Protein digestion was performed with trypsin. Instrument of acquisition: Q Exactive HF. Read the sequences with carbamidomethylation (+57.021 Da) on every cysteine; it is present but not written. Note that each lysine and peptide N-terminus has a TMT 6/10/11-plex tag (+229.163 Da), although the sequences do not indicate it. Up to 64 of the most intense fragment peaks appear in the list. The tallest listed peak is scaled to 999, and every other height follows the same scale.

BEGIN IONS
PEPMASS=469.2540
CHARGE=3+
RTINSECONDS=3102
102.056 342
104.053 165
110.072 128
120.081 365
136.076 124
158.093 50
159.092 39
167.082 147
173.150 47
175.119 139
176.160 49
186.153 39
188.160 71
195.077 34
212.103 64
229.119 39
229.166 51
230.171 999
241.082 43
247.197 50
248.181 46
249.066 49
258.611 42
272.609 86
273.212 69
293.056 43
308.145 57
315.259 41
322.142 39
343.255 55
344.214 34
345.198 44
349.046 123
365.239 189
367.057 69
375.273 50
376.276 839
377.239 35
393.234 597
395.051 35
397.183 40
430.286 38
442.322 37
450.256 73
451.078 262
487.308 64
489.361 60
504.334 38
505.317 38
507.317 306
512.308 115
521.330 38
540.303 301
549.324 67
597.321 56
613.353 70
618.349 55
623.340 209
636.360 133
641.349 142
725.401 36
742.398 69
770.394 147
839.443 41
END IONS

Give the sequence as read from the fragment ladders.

The uncharged mass of the precursor at m/z 469.2540 (3+) is 1404.740 Da.

The y ions, taken from the C-terminus, build up from water plus a proton (19.018):
y1 376.276: +357.258 = K(+229.16)
y2 507.317: +131.041 = M
y3 636.360: +129.043 = E
Spacing between the final y ion and MH+: 769.39 = a gap, not read here

The b series goes from the N-terminus, and its starting value is a proton (1.007):
b1 393.234: +392.227 = Y with the terminal +229.16
b2 540.303: +147.069 = F
b3 641.349: +101.046 = T
b4 770.394: +129.045 = E
From the last b ion up to MH+ less water: 617.34 = a gap, not read here

Matched to YFTEEMK, 1404.736 Da calc.

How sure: high
Fragment ions: 102.056 -> immonium E; 104.053 -> immonium M; 120.081 -> immonium F; 136.076 -> immonium Y; 230.171 -> tag ion; 365.239 -> a1+; 376.276 -> y1+; 393.234 -> b1+; 507.317 -> y2+; 512.308 -> a2+; 540.303 -> b2+; 613.353 -> a3+; 618.349 -> y3-H2O+; 623.340 -> b3-H2O+; 636.360 -> y3+; 641.349 -> b3+; 742.398 -> a4+; 770.394 -> b4+